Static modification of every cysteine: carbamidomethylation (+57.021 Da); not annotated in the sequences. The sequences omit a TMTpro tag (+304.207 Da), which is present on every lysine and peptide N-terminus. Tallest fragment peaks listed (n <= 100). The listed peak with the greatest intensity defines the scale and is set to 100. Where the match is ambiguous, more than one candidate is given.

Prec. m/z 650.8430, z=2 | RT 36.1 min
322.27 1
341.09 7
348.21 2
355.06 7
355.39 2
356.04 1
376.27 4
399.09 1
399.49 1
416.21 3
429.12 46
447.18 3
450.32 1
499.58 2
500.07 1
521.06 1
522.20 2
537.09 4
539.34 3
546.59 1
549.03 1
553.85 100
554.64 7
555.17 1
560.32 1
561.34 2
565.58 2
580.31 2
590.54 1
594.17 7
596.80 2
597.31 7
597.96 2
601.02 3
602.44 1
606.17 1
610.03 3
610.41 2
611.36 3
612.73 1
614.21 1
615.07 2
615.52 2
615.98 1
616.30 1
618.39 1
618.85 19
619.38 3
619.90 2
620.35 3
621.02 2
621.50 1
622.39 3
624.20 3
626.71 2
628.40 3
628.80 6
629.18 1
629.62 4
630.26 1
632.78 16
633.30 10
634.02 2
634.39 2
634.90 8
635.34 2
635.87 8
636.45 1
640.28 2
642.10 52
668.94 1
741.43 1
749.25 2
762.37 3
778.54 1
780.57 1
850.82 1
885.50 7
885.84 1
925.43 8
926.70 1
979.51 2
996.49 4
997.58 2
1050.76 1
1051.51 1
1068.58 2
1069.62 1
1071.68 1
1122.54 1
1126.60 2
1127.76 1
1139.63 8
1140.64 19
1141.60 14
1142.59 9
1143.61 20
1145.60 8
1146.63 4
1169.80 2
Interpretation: AYTTGSPGSR (high)
Modifications: only the fixed ones | Formula: C49[13C]7H90N14[15N]2O19 | Calculated mass: 1299.6744 Da | Precursor mass error: -2.2 ppm | Share of listed intensity explained: 15% | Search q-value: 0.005 | Protein: Rho family-interacting cell polarization regulator 1 (RIPOR1, Q6ZS17) | Protein positions: 166-175 | Species: Homo sapiens | Neutral mass: 1299.671 Da | Order taken from the database: T3-S6, P7-R10
Matched peaks: 376.27 b1 | 416.21 y4 | 539.34 b2 | 622.39 b3-H2O | 642.10 prec-H2O++ | 762.37 y8 | 885.50 b6 | 925.43 y9

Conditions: The origin of the sample is Homo sapiens. The sample: material: cultured cells; extract: OOPS interface (RNA-bound proteins); mixed conditions: mesothelioma patient-derived cell lines 7T, 8T, 13T and healthy primary control cells. The protease here was trypsin. Instrument: Orbitrap Fusion Lumos (fragmentation by CID). Fragments were measured at unit resolution, so match them within 0.5 m/z.